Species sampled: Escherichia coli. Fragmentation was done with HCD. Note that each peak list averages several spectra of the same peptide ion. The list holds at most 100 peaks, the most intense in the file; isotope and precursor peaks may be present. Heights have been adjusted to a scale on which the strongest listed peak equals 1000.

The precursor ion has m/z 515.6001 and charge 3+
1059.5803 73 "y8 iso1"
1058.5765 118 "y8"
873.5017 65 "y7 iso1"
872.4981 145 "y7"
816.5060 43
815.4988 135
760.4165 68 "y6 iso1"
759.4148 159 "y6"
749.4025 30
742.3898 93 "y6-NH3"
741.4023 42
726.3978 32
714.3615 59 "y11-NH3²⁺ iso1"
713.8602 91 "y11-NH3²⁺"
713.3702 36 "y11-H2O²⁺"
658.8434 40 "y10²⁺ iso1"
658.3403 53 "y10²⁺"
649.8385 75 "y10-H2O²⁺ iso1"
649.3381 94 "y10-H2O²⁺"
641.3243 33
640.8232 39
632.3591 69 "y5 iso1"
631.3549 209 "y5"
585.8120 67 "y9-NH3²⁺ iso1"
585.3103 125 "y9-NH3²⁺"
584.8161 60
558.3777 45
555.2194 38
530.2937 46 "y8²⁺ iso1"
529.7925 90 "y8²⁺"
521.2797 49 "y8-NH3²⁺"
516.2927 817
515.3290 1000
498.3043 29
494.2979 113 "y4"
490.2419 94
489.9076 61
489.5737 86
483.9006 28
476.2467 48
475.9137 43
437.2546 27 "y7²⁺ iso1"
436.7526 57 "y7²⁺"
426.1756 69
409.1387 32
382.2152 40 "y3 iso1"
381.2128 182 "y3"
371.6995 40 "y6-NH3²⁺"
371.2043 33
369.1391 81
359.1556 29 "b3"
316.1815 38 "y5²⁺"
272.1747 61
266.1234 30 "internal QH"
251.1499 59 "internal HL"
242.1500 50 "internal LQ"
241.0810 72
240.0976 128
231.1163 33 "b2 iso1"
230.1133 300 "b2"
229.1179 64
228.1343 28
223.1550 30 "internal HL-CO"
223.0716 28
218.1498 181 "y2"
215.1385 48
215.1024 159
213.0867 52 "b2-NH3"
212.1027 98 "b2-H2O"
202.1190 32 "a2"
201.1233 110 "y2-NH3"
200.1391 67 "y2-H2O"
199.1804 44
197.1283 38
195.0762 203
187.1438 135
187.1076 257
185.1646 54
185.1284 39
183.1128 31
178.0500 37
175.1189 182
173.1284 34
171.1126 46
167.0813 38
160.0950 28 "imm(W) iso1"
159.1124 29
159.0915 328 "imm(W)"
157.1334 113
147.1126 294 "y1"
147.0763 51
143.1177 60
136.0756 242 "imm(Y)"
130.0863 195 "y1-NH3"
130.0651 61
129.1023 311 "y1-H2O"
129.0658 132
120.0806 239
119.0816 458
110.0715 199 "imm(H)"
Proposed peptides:
- TQEQWLQHLYAK | very strong, 99%
Elemental formula: C71H105N19O20 | Matched intensity: 46% | Cleavages seen: 10 of 11 | Protein: Putative dimethyl sulfoxide reductase chain YnfE (ynfE, P77374) | Organism: Escherichia coli